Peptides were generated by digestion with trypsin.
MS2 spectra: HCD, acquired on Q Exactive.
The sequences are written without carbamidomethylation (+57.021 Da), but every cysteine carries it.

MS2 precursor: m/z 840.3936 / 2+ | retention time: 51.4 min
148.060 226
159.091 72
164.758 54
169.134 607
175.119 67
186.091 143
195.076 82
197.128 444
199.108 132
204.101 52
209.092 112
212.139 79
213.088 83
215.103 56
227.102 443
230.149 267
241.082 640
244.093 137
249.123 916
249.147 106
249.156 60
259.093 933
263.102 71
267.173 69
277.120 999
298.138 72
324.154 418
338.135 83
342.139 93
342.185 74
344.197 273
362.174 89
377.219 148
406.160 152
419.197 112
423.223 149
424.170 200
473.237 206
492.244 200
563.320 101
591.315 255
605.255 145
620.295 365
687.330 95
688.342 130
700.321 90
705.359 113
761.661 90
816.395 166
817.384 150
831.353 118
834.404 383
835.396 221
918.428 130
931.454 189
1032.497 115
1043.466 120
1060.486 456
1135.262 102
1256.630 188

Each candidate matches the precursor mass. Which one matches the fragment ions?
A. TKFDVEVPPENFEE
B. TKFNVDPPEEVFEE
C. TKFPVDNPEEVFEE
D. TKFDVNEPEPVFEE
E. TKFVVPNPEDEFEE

The answer is TKFDVNEPEPVFEE, option D. b and y ions with a match: 7 for A, 6 for B, 5 for C, 12 for D and 5 for E.

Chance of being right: 99%
Ion assignments:
y1: 148.060
b2-H2O: 212.139
b2: 230.149
y2-H2O: 259.093
internal PEP: 324.154
internal PVF: 344.197
internal FDV: 362.174
b3: 377.219
y3-H2O: 406.160
internal PEPV: 423.223
y3: 424.170
internal EPVF: 473.237
b4: 492.244
a5: 563.320
b5: 591.315
y5: 620.295
b6-NH3: 688.342
b6: 705.359
b7-H2O: 816.395
b7-NH3: 817.384
b7: 834.404
b8: 931.454
a9: 1032.497
b9-NH3: 1043.466
b9: 1060.486
b11: 1256.630